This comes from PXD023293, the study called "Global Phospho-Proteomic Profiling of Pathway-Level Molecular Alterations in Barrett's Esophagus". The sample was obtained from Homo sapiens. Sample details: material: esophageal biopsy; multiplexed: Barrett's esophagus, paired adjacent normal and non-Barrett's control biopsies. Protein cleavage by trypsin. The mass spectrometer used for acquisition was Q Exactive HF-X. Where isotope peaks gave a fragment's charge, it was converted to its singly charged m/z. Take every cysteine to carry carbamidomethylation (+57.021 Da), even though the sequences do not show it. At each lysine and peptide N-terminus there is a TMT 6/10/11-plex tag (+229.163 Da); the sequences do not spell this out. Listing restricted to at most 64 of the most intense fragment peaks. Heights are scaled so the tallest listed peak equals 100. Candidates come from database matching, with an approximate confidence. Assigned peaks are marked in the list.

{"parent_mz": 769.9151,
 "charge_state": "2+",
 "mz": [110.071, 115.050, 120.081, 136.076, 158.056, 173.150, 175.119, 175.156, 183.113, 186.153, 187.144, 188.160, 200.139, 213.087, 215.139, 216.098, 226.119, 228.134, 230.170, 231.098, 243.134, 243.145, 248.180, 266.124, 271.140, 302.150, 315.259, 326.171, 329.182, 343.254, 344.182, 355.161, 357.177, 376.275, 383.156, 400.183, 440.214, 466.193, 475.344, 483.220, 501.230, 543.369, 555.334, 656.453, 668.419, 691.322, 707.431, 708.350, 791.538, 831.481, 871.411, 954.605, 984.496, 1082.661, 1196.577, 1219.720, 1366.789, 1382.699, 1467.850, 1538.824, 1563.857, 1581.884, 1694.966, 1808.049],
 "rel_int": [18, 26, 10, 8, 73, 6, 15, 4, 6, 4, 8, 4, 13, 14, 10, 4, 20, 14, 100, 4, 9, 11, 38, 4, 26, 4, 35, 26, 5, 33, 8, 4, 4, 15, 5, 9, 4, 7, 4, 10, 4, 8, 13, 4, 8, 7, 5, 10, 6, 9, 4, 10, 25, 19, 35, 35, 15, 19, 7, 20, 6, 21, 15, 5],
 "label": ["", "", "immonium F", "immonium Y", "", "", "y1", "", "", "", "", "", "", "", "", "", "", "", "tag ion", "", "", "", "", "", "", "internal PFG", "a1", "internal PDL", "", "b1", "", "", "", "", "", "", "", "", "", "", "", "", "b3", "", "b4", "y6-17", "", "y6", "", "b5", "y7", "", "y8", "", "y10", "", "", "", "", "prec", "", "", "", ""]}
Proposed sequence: LPDLYPFGTMR (confidence 0.99)
Elemental formula: C69[13C]4H112N15[15N]O18S
Share of listed intensity explained: 39%
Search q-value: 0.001
Neutral mass: 1537.816 Da
Termini: one end was not made by the enzyme
Residues whose order the peaks leave open: P2-D3, P6-M10